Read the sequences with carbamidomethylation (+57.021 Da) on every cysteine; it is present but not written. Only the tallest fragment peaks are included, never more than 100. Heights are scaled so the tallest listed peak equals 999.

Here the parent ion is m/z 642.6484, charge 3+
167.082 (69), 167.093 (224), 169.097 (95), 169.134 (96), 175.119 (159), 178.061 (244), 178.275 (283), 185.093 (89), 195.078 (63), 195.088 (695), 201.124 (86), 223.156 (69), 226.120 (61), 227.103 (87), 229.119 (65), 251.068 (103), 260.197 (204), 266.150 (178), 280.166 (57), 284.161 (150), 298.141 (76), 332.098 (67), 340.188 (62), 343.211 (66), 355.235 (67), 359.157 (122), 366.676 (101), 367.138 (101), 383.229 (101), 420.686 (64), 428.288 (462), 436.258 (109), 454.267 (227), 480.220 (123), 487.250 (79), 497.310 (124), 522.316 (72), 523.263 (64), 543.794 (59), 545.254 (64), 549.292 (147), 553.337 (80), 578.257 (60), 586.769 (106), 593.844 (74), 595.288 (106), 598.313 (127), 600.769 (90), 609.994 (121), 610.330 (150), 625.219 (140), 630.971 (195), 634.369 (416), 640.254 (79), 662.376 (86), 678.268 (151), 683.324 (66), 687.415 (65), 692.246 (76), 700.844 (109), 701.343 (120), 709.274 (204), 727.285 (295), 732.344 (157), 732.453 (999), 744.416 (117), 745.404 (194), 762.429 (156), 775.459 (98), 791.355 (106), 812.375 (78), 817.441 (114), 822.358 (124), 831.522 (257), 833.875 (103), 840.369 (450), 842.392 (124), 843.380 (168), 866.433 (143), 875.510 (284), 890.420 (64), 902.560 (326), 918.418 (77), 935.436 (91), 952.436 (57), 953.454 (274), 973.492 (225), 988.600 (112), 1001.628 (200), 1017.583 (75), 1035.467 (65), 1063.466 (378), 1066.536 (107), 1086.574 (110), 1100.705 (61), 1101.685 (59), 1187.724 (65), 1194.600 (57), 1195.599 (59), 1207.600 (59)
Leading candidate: GHGDICSLLLQHS(ph)PALK
Probability correct: 0.99
Molecular formula: C80H133N24O27PS | Calculated monoisotopic mass: 1924.9230 Da | Precursor mass error: +0.2 ppm | Share of listed intensity explained: 50%
Fragment matches:
ion	m/z
y2	260.20
y4	428.29
y5	595.29
y6	732.34
y6 2+	366.68
y8	973.49
y8 2+	487.25
y9	1086.57
y9 2+	543.79
y15 2+	866.43
b2	195.09
b4	367.14
b5	480.22
b6	640.25
b7	727.29
b8	840.37
b8 2+	420.69
b9	953.45
b10	1066.54
b11	1194.60
b15 2+	833.88
b16 2+	890.42
y5-H3PO4	497.31
y5-NH3	578.26
y6-H3PO4	634.37
y7-H3PO4	762.43
y7-H2O	842.39
y7-NH3	843.38
y8-H3PO4	875.51
y9-H3PO4	988.60
y10-H3PO4	1101.69
y15-H3PO4 2+	817.44
b7-H2O	709.27
b8-H2O	822.36
b9-H2O	935.44
b13-H3PO4 2+	700.84
a2	167.09
a8	812.38
prec-H3PO4 3+	609.99
internal-PA	169.10
internal-SL	201.12
internal-DI	229.12
internal-LLQ	355.24
prec-H3PO4 3+ M+1	610.33
b13-H3PO4 2+ M+1	701.34
b11 M+1	1195.60

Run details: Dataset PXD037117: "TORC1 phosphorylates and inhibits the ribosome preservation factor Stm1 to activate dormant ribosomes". The study's record names Saccharomyces cerevisiae and Homo sapiens. Sample details: extract: phosphopeptides (Fe(III)-IMAC enrichment). Instrument for these spectra: Orbitrap Fusion Lumos.